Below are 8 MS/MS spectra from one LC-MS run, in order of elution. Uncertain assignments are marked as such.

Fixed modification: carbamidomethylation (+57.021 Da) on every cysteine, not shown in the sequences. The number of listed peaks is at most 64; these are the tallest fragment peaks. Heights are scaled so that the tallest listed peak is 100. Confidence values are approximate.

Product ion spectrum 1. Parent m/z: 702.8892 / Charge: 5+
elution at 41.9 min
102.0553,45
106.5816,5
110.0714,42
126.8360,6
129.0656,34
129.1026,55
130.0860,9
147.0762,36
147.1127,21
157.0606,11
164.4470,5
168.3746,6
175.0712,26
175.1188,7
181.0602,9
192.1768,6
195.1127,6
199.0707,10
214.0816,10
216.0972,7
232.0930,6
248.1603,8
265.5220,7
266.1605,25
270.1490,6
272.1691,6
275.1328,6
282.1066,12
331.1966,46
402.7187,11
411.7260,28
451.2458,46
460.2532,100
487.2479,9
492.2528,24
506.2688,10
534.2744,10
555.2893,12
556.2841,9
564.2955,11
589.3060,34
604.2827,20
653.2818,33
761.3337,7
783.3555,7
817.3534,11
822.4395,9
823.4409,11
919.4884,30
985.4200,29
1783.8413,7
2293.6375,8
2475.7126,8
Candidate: SSGANTS(ph)KDRPHAS(ph)GTDGDESEEDPPEHKPSK with an M+1 precursor
Reliability: long shot, 10%
Next best: SSGANTSKDRPHAS(ph)GTDGDES(ph)EEDPPEHKPSK with an M+1 precursor (long shot, 5%); SSGANTS(ph)KDRPHASGTDGDES(ph)EEDPPEHKPSK with an M+1 precursor (long shot, 5%); SSGANT(ph)SKDRPHAS(ph)GTDGDESEEDPPEHKPSK with an M+1 precursor (long shot, 5%)
The fragments leave the site open.
What each peak is (top candidate): {"102.0553": "Imm-E", "110.0714": "Imm-H", "129.0656": "int(GA)", "129.1026": "y1-H2O", "130.0860": "y1-NH3", "147.0762": "a2", "147.1127": "y1", "157.0606": "b2-H2O", "175.0712": "b2", "195.1127": "int(PP)", "214.0816": "b3-H2O", "216.0972": "int(NT)", "232.0930": "b3", "266.1605": "int(HK)", "331.1966": "y3", "402.7187": "y7-H2O^2+", "411.7260": "y7^2+", "451.2458": "y8-H2O^2+", "460.2532": "y8^2+", "492.2528": "int(PEHK)", "589.3060": "int(PPEHK)", "822.4395": "y7", "823.4409": "y7 13C"}

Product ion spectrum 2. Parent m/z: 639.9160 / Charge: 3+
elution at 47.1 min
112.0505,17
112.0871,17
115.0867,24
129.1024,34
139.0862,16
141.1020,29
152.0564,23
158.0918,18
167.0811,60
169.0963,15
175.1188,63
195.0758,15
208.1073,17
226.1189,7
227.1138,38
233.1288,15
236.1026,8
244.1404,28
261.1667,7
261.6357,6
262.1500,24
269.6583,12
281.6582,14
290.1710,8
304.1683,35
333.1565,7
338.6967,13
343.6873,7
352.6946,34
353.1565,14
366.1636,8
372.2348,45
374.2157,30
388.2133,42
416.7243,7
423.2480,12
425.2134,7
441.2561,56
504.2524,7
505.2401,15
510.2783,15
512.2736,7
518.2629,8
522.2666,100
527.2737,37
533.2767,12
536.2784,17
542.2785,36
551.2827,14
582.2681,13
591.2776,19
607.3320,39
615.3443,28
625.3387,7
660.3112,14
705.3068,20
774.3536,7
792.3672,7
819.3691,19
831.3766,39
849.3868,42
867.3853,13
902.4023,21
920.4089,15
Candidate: SRKS(ph)PS(ph)PAGGGSS(ph)PYSR
Reliability: very likely, 85%
Next best: SRKS(ph)PS(ph)PAGGGS(ph)SPYSR (long shot, 10%)
The fragments leave the site open.
Modified residues: phosphorylation on S4, phosphorylation on S6 and phosphorylation on S13
What each peak is (top candidate): {"112.0871": "Imm-R-NH3", "158.0918": "y1-NH3", "175.1188": "y1", "226.1189": "int(PAG)", "227.1138": "b2-NH3", "244.1404": "b2", "261.6357": "y4^2+", "262.1500": "y2", "269.6583": "b5-H3PO4^2+", "353.1565": "b6-H3PO4^2+", "372.2348": "b3", "425.2134": "y3", "441.2561": "b4-H3PO4", "504.2524": "y4-H2O", "505.2401": "y4-NH3", "522.2666": "y4", "705.3068": "b6-H3PO4", "792.3672": "y8-H3PO4", "849.3868": "y9-H3PO4"}

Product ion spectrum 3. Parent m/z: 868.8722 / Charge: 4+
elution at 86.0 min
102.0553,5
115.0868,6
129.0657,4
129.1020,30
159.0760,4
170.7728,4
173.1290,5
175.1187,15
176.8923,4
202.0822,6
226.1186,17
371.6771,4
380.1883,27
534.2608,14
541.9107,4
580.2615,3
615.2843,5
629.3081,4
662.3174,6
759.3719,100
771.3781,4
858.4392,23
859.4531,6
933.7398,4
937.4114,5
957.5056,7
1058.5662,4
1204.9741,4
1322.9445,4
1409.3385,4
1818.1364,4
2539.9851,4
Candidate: SSSQRS(ph)PS(ph)PGPNHTSNSSNASNATVVPQNSSAR with an M+2 precursor
Reliability: long shot, 15%
Next best: S(ph)SSQRSPS(ph)PGPNHTSNSSNASNATVVPQNSSAR with an M+2 precursor (long shot, 5%); SSSQRS(ph)PSPGPNHTSNSSNAS(ph)NATVVPQNSSAR with an M+2 precursor (long shot, 5%); SSSQRS(ph)PSPGPNHTS(ph)NSSNASNATVVPQNSSAR with an M+2 precursor (long shot, 5%)
The fragments leave the site open.
What each peak is (top candidate): {"159.0760": "int(AS)", "175.1187": "y1", "202.0822": "int(SN)", "226.1186": "int(PQ)", "371.6771": "y7-NH3^2+", "380.1883": "y7^2+", "534.2608": "y5", "615.2843": "b6-H3PO4", "662.3174": "y6", "759.3719": "y7", "858.4392": "y8", "957.5056": "y9", "1058.5662": "y10"}

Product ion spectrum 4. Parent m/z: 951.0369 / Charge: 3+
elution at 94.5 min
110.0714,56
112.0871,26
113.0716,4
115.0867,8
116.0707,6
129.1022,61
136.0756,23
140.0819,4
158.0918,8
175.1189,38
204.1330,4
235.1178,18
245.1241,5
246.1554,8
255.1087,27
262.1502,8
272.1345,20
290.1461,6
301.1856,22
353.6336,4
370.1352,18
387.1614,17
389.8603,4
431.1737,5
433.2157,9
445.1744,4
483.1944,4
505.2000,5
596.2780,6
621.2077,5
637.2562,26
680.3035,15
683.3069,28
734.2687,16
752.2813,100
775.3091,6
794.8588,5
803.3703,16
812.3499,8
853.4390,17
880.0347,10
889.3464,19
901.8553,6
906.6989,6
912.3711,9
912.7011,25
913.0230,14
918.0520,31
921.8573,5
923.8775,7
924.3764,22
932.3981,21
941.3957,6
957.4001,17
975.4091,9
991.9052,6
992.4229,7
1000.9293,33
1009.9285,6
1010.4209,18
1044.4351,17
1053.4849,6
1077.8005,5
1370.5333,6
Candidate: DRDYSDHPSGGSYRDS(ph)YESYGNSR with an M+1 precursor
Reliability: very likely, 85%
Next best: DRDYSDHPSGGS(ph)YRDSYESYGNSR with an M+1 precursor (long shot, 5%); DRDYSDHPS(ph)GGSYRDSYESYGNSR with an M+1 precursor (long shot, 5%)
The fragments leave the site open.
Modified residues: phosphorylation on S16
What each peak is (top candidate): {"110.0714": "Imm-H", "112.0871": "Imm-R-NH3", "136.0756": "Imm-Y", "158.0918": "y1-NH3", "175.1189": "y1", "235.1178": "int(HP)", "245.1241": "y2-NH3", "255.1087": "b2-NH3", "262.1502": "y2", "272.1345": "b2", "370.1352": "b3-NH3", "387.1614": "b3", "433.2157": "y4", "445.1744": "b7^2+", "596.2780": "y5", "637.2562": "b5", "683.3069": "y6", "734.2687": "b6-H2O", "752.2813": "b6", "812.3499": "y7", "889.3464": "b7", "918.0520": "precursor-H3PO4^3+", "932.3981": "y17-H3PO4^2+", "957.4001": "y8-H2O", "975.4091": "y8", "1000.9293": "y18-H3PO4^2+", "1044.4351": "y9-H3PO4"}

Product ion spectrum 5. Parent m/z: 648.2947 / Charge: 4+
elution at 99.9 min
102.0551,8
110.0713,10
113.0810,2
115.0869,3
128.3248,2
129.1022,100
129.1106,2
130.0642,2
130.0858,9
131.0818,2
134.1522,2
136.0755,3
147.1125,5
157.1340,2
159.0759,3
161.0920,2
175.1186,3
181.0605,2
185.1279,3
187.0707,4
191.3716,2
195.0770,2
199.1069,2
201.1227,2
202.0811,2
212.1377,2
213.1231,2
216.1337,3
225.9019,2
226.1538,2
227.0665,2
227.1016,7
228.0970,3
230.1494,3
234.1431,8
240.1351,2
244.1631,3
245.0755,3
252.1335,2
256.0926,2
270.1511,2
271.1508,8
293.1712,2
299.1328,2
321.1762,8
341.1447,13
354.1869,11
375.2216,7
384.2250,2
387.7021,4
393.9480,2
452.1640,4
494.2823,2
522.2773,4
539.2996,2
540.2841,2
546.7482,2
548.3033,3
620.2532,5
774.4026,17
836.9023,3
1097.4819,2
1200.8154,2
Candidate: NRT(ph)PAKVEDAADS(ph)ATKPENLSSK with an M+1 precursor
Reliability: toss-up, 60%
Next best: NRT(ph)PAKVEDAADSAT(ph)KPENLSSK with an M+1 precursor (long shot, 30%)
The fragments leave the site open.
What each peak is (top candidate): {"102.0551": "Imm-E", "129.1022": "y1-H2O", "130.0858": "y1-NH3", "147.1125": "y1", "161.0920": "y3^2+", "216.1337": "y2-H2O", "234.1431": "y2", "271.1508": "b2", "321.1762": "y3", "341.1447": "int(PEN)", "354.1869": "b3-H3PO4", "375.2216": "b7-H3PO4^2+", "387.7021": "y7^2+", "452.1640": "b3", "522.2773": "b5-H3PO4", "548.3033": "y5", "620.2532": "b5", "774.4026": "y7"}

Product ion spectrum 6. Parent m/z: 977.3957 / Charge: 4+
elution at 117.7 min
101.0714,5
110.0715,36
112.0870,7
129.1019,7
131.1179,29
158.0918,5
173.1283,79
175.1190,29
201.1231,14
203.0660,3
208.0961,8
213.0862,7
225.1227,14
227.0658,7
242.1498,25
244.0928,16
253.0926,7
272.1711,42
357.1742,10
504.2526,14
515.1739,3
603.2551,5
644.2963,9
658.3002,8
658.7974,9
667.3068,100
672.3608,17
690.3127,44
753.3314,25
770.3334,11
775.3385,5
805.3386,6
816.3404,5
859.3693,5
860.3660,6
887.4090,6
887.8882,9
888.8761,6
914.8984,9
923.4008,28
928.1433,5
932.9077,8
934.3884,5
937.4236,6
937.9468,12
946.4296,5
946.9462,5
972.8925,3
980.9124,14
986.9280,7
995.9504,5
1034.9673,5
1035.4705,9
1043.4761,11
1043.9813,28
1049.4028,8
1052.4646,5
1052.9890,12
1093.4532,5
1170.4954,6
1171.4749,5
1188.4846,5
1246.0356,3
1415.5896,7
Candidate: SLDGAEFS(ph)RPAS(ph)VSEN(deam)HDAGPDGDKRDEDGESGGQR with an M+1 precursor
Reliability: toss-up, 55%
Next best: SLDGAEFSRPAS(ph)VS(ph)ENHDAGPDGDKRDEDGESGGQR with an M+2 precursor (long shot, 15%); SLDGAEFS(ph)RPAS(ph)VSENHDAGPDGDKRDEDGESGGQR with an M+2 precursor (long shot, 10%); SLDGAEFS(ph)RPASVS(ph)ENHDAGPDGDKRDEDGESGGQR with an M+2 precursor (long shot, 10%)
What each peak is (top candidate): {"101.0714": "Imm-Q", "110.0715": "Imm-H", "112.0870": "Imm-R-NH3", "158.0918": "y1-NH3", "173.1283": "a2", "175.1190": "y1", "201.1231": "b2", "213.0862": "int(PD)", "244.0928": "int(DGA)", "253.0926": "int(N(deam)H)", "357.1742": "int(LDGA)", "504.2526": "y5", "603.2551": "y11^2+", "658.3002": "y12-H2O^2+", "658.7974": "y12-NH3^2+", "667.3068": "y12^2+", "690.3127": "y7", "753.3314": "y14^2+", "805.3386": "y8", "859.3693": "y16^2+", "887.8882": "y17^2+", "914.8984": "y18-NH3^2+", "923.4008": "y18^2+", "934.3884": "y9", "972.8925": "precursor-NH3^4+", "980.9124": "y19^2+", "1049.4028": "y10", "1171.4749": "y22^2+", "1188.4846": "y11-NH3"}

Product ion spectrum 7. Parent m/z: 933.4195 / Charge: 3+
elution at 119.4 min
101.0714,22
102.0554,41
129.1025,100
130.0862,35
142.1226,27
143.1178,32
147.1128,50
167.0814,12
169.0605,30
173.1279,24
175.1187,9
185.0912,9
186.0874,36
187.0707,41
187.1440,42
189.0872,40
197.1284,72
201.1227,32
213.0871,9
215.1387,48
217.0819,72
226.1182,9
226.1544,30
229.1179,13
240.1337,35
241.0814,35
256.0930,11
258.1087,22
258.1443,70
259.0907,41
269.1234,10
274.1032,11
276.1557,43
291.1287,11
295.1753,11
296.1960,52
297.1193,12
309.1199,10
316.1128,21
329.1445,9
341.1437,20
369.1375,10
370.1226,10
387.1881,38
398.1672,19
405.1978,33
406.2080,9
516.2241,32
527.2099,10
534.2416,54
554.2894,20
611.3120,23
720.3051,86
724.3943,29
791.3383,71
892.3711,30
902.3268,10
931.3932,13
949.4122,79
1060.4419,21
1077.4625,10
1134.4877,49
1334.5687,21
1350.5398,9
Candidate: LTVENS(ph)PKQEAGISEGQGTAGEEEEK with an M+1 precursor
Reliability: likely, 80%
Next best: LTVENSPKQEAGIS(ph)EGQGTAGEEEEK with an M+1 precursor (long shot, 10%)
The fragments leave the site open.
What each peak is (top candidate): {"101.0714": "Imm-Q", "102.0554": "Imm-E", "129.1025": "y1-H2O", "130.0862": "y1-NH3", "147.1128": "y1", "169.0605": "int(EG-H2O)", "173.1279": "int(TV-CO)", "186.0874": "int(GQ)", "187.0707": "int(EG)", "187.1440": "a2", "189.0872": "int(SE-CO)", "197.1284": "b2-H2O", "201.1227": "int(TV)", "215.1387": "b2", "217.0819": "int(SE)", "226.1544": "int(PK)", "229.1179": "int(VE)", "241.0814": "int(EE-H2O)", "256.0930": "int(SEG-H2O)", "258.1087": "int(QE)", "258.1443": "y2-H2O", "259.0907": "int(EE)", "274.1032": "int(SEG)", "276.1557": "y2", "296.1960": "b3-H2O", "316.1128": "int(GEE)", "329.1445": "int(QEA)", "387.1881": "y3-H2O", "405.1978": "y3", "516.2241": "y4-H2O", "534.2416": "y4", "554.2894": "int(PKQEA)", "611.3120": "int(PKQEAG)", "720.3051": "y6", "791.3383": "y7", "931.3932": "y9-H2O", "949.4122": "y9", "1060.4419": "y10-NH3", "1077.4625": "y10", "1134.4877": "y11"}

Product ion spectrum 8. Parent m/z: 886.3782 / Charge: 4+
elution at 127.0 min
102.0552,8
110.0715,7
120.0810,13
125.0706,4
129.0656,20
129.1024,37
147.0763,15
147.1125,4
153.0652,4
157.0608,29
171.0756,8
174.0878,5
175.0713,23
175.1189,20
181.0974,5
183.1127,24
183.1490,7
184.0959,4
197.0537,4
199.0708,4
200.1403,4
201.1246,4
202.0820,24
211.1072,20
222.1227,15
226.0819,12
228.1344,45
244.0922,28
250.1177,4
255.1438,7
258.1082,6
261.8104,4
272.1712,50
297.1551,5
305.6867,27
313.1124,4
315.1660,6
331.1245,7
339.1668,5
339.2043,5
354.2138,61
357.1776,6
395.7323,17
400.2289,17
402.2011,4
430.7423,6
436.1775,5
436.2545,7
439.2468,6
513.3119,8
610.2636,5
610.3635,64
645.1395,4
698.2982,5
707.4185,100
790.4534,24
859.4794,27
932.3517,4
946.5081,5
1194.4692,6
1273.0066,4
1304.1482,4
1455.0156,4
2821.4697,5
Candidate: LNSSSSSSSNSSNEREDFDSTSSSSST(ph)PPLQPR with an M+1 precursor
Reliability: very likely, 90%
Modified residues: phosphorylation on T27
What each peak is: {"102.0552": "Imm-E", "120.0810": "Imm-F", "147.0763": "int(SS-CO)", "157.0608": "int(SS-H2O)", "174.0878": "int(NS-CO)", "175.0713": "int(SS)", "175.1189": "y1", "200.1403": "a2", "202.0820": "int(NS)", "211.1072": "b2-NH3", "226.0819": "int(NE-H2O)", "228.1344": "b2", "244.0922": "int(NE)", "255.1438": "y2-NH3", "272.1712": "y2", "297.1551": "b3-H2O", "305.6867": "y5^2+", "313.1124": "int(SNE-H2O)", "315.1660": "b3", "331.1245": "int(SNE)", "339.2043": "int(PLQ)", "354.2138": "y6^2+", "395.7323": "y7-H3PO4^2+", "400.2289": "y3", "402.2011": "b4", "436.2545": "int(PPLQ)", "439.2468": "y8-H3PO4^2+", "513.3119": "y4", "610.2636": "y11-NH3^2+", "610.3635": "y5", "707.4185": "y6", "790.4534": "y7-H3PO4"}

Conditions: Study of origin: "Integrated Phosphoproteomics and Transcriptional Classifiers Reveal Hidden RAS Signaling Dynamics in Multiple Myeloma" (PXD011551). Sample from Homo sapiens. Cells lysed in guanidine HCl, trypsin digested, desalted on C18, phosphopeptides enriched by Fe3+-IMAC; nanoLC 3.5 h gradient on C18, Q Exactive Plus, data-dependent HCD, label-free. Recorded for this sample: health: multiple myeloma; strain: MM.1S; extract: phosphopeptide enrichment (Fe3+-IMAC). Digestion: trypsin. How were the spectra acquired? On Q Exactive Plus, using HCD.